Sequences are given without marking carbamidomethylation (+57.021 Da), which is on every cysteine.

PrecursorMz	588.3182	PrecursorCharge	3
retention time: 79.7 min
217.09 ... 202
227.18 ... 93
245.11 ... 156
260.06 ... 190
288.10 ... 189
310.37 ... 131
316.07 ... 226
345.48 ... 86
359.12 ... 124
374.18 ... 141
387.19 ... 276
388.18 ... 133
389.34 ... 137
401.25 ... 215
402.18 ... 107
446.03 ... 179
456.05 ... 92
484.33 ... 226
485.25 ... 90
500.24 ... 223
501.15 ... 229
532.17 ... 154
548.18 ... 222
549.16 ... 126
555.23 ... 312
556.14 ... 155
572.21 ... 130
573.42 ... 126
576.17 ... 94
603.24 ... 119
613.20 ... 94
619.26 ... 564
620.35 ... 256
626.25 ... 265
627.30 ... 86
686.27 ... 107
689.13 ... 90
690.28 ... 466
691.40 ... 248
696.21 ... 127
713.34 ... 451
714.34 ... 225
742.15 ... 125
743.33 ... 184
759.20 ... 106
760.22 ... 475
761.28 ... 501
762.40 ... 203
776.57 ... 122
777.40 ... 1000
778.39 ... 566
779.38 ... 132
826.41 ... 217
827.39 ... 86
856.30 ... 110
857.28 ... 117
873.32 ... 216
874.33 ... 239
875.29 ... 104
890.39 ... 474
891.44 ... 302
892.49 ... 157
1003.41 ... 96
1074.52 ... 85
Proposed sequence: GMANPFAAILSAAM[Oxidation]LLR
ID confidence: very strong
Alternatives: nothing close
Modified residues: oxidation on M14
Chemical formula: C78H131N21O21S2
Calculated monoisotopic mass: 1761.9270 Da
Mass error: +3.3 ppm
Matched intensity: 44%
Protein: 3-isopropylmalate dehydrogenase (leuB, P05645)
Organism: Bacillus subtilis
Observed mass: 1761.933 Da
Order taken from the database: G1-A3, P5-A7, L16-R17
Assignments:
  260.06 b3
  288.10 y2
  374.18 b4
  389.34 y7 2+
  401.25 y3
  548.18 y4
  619.26 y5
  620.35 y5 iso1
  689.13 b7
  690.28 y6
  691.40 y6 iso1
  760.22 b8
  777.40 y7
  778.39 y7 iso1
  873.32 b9
  890.39 y8
  891.44 y8 iso1
  1003.41 y9
  1074.52 y10

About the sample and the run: Sample species: Bacillus subtilis subsp. subtilis NCIB 3610 = ATCC 6051 = DSM 10. Proteins were proteolysed with trypsin. The method of fragmentation was HCD. MS2 resolution: low (0.5 m/z tolerance).